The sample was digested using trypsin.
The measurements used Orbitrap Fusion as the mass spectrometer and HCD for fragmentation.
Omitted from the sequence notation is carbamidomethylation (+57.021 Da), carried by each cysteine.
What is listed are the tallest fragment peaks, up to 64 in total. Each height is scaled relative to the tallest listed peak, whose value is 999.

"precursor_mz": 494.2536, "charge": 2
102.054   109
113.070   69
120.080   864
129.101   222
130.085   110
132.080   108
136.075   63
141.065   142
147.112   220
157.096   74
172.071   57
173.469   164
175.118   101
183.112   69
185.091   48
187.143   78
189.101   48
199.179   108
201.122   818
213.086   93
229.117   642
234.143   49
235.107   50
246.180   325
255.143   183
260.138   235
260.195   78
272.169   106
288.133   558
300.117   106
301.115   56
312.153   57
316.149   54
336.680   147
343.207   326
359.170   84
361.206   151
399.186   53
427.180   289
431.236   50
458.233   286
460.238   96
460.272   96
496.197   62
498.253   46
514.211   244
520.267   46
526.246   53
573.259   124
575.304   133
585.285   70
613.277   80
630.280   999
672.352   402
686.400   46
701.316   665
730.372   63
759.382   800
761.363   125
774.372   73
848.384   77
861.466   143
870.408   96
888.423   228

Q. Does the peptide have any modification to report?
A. No reportable modification.

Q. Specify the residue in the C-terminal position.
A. The residue is lysine (K).

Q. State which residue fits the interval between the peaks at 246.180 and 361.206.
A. It works out to 115.026, which fits aspartate (D) (residue mass 115.027).

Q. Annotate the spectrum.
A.
E immonium	102.054
y1-H2O	129.101
y1-NH3	130.085
y1	147.112
a2	201.122
b2	229.117
y2	246.180
int SPD	300.117
int PDV	312.153
b3	316.149
y6++	336.680
y3	361.206
int SPDV	399.186
int PDVD	427.180
y4	460.272
int PDVDV	526.246
y5	575.304
y6	672.352
y7	759.382
y8-H2O	870.408
y8	888.423

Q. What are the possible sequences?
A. {"VESPDVDVK": 0.99}

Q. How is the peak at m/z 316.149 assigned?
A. The identity of the m/z 316.149 peak is b3: the first 3 residues (VES), charge 1+.

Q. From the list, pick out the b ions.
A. b2 and b3.

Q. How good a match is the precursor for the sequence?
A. That is an error of +0.6 ppm, since the calculated m/z is 494.2533.